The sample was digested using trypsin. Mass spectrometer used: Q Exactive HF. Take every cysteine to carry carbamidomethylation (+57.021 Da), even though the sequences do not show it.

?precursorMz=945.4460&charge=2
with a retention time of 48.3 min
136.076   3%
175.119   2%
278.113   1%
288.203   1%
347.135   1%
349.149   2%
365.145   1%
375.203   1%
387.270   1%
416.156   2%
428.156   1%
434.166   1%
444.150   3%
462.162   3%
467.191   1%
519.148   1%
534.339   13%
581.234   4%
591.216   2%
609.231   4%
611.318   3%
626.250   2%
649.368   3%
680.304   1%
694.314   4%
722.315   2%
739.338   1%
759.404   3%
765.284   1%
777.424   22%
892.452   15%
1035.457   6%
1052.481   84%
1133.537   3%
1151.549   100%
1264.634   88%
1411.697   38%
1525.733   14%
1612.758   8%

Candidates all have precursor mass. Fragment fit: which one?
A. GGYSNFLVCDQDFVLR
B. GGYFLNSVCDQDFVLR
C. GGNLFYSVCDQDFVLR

A, peptide GGYSNFLVCDQDFVLR. The matched b and y ions number 16 for A, 12 for B and 10 for C.

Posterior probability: 99%
Peak identities:
ion	m/z
y(1)	175.119
y(2)	288.203
y(3)	387.270
y(4)	534.339
y(5)	649.368
y(6)	777.424
y(7)	892.452
y(8)	1052.481
y(9)	1151.549
y(10)	1264.634
y(11)	1411.697
y(12)	1525.733
b(3)	278.113
b(4)	365.145
b(6)	626.250
b(7)	739.338
y(8)-17	1035.457
y(9)-18	1133.537
b(4)-18	347.135
b(5)-17	462.162
b(6)-17	609.231
b(7)-17	722.315
int SNF	349.149
int NFL	375.203
int CDQD	519.148
immonium Y	136.076